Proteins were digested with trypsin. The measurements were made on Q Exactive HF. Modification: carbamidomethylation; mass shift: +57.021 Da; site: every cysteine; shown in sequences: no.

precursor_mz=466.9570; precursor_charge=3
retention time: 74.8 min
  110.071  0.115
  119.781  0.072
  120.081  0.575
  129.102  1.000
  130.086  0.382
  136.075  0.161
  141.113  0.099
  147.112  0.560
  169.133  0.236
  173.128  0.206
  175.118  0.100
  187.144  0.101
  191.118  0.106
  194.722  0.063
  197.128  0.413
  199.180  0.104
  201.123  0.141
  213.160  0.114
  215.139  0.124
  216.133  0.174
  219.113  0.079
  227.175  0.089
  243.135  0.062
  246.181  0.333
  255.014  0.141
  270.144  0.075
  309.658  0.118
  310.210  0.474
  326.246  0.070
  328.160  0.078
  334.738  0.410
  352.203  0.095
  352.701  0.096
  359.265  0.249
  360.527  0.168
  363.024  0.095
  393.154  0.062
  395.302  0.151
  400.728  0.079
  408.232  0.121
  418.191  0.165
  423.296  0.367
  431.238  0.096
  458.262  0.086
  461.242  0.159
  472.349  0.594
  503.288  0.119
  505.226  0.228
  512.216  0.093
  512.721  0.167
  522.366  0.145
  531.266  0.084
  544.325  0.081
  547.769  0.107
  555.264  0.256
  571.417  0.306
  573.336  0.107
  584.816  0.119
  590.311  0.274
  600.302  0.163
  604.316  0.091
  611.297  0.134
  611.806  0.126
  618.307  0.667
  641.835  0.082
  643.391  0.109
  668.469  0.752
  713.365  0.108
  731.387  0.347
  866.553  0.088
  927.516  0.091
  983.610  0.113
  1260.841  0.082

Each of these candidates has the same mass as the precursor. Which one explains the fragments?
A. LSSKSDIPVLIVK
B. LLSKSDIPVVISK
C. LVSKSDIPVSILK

Pick A, LSSKSDIPVLIVK.

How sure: 99%
Identified fragments: y1-H2O+ (129.102), y6+ (668.469), b6+ (618.307), y4+ (472.349), y1+ (147.112), internal IPV (310.210), internal PV (197.128), y6++ (334.738), y1-NH3+ (130.086), internal IPVL (423.296), b7+ (731.387), y2+ (246.181), y5+ (571.417), a6+ (590.311), y3+ (359.265), internal PV-CO (169.133), a2+ (173.128), internal SK (216.133), internal SKSD (418.191), b6-H2O+ (600.302), internal PVLIV (522.366), b2+ (201.123), b6++ (309.658), internal VL (213.160), y9+ (983.610), y12++ (643.391), internal LI-CO (199.180), b9+ (927.516), internal LI (227.175), b3-H2O+ (270.144), internal VLI (326.246)